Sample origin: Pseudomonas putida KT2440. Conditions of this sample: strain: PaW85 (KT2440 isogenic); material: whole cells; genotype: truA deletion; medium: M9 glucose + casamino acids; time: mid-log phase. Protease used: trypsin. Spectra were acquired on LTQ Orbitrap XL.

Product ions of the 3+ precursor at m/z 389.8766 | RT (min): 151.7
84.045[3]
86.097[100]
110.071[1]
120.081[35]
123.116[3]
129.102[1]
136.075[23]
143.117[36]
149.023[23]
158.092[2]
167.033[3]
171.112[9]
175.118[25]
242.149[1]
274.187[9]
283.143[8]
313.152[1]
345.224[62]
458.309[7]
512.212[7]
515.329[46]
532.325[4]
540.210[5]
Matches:
1. YFGDGIGIAVR | high, 99%
Formula: C54H82N14O15; Theoretical neutral mass: 1166.6084 Da; Intensity explained: 90%; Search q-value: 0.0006; Measured neutral mass: 1166.608 Da; Stretches of unproven order: Y1-G5
Explained peaks: imm. L/I 86.10; imm. F 120.08; imm. Y 136.08; int(GI-CO) 143.12; y1-NH3 158.09; int(GI) 171.11; y1 175.12; int(GIA) 242.15; y2 274.19; a2 283.14; y3 345.22; y4 458.31; a5 512.21; y5 515.33; b5 540.21